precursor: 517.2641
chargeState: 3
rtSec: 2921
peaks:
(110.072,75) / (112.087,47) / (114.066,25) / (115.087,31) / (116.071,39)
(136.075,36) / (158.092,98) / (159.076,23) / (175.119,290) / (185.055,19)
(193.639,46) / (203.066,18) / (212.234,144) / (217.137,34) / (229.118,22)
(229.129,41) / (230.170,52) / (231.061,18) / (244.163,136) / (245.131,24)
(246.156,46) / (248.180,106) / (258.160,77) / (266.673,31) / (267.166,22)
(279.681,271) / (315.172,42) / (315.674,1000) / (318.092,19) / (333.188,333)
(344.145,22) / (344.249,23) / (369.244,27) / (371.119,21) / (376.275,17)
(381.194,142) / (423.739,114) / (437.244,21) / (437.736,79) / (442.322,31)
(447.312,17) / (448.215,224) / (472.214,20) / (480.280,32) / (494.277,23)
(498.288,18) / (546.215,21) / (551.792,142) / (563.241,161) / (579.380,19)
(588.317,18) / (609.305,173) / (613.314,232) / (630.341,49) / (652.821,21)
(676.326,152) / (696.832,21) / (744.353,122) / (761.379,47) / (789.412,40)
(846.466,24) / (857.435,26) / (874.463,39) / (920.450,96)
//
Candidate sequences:
1. [TMT6plex]-REDMILDDSAR (99%)
Elemental formula: C60[13C]4H109N18[15N]O23S | Backbone bonds with an ion: 10 of 10 | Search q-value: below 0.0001 | Source protein: Calcium-transporting ATPase (ATP2A1, A0A5F5PZQ9) | Measured neutral mass: 1548.770 Da | Residues the ladder does not order: none
Fragment ions:
* 112.087 = immonium R-NH3
* 158.092 = y1-NH3
* 159.076 = internal SA
* 175.119 = y1
* 185.055 = internal DS-H2O
* 193.639 = b1++
* 203.066 = internal DS
* 217.137 = internal MI-CO
* 229.118 = internal LD
* 229.129 = y2-NH3
* 230.170 = intact tag
* 231.061 = internal DD
* 245.131 = internal MI
* 246.156 = y2
* 258.160 = b2++
* 315.674 = b3++
* 318.092 = internal DDS
* 333.188 = y3
* 344.145 = internal LDD
* 381.194 = b4++
* 437.736 = b5++
* 448.215 = y4
* 494.277 = b6++
* 498.288 = b2-NH3
* 546.215 = y5-NH3
* 551.792 = b7++
* 563.241 = y5
* 609.305 = b8++
* 613.314 = b3-NH3
* 630.341 = b3
* 652.821 = b9++
* 676.326 = y6
* 744.353 = b4-NH3
* 761.379 = b4
* 789.412 = y7
* 846.466 = a5
* 857.435 = b5-NH3
* 874.463 = b5
* 920.450 = y8

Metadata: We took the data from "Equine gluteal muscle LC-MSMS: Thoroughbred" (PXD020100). Organism: Equus caballus. The study asks which muscle proteins and pathways underlie susceptibility to recurrent exertional rhabdomyolysis in Thoroughbred racehorses. Gluteus medius biopsies from race-trained mares taken after exercise were compared between healthy controls and RER-susceptible horses (between episodes) by TMT-labelled quantitative proteomics; dantrolene-treated susceptible horses were studied by RNA-seq. The single deposited run is a merged TMT11 multiplex containing all samples. The sample: strain: Thoroughbred; material: gluteus medius muscle; mixed groups: 5 RER-susceptible and 5 control horses in one TMT11 multiplex. The protein sample was treated with trypsin for digestion. The instrument in this experiment was Q Exactive HF.